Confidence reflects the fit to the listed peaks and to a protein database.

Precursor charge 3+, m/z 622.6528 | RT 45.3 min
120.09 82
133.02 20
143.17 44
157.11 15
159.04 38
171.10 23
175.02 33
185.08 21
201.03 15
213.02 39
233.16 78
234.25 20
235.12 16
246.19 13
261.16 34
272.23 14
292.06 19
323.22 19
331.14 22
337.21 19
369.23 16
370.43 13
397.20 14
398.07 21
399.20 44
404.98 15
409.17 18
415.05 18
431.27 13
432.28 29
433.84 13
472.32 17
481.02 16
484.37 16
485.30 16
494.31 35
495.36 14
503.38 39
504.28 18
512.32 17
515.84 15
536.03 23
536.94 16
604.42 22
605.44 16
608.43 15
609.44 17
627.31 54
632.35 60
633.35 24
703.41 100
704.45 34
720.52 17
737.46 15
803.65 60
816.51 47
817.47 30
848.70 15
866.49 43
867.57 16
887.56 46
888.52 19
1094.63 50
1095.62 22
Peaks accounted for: 397.20 y(3), 494.31 y(4), 608.43 y(5), 737.46 y(6), 369.23 y(6)++, 866.49 y(7), 433.84 y(7)++, 1094.63 y(9), 604.42 y(10)++, 803.65 y(13)++, 261.16 b(2), 887.56 b(7), 233.16 a(2), 120.09 imm. F, 159.04 imm. W, 495.36 y(4) iso1, 867.57 y(7) iso1, 888.52 b(7) iso1, 1095.62 y(9) iso1
Putative peptide: IFPDWLDIEENPHLK [confident]
Modified residues: none
Theoretical neutral mass: 1864.9359 Da
Precursor mass error: +0.3 ppm
Matched intensity: 36%
From protein: Metalloprotease PmbA homolog (pmbA, P57191)
Location: 280-294
Precursor neutral mass: 1864.937 Da
Residues whose order the peaks leave open: I1-F2, P3-W5, H13-K15

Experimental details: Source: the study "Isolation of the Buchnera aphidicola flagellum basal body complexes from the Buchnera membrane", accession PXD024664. Source species: Buchnera aphidicola str. APS (Acyrthosiphon pisum). Sample conditions: strain: APS (symbiont of Acyrthosiphon pisum); material: Buchnera cells isolated from pea aphids; host: Acyrthosiphon pisum line LSR1, 4th instar. Protease for the digest: trypsin. The instrument used was Orbitrap Fusion. Fragment tolerance: 0.5 m/z.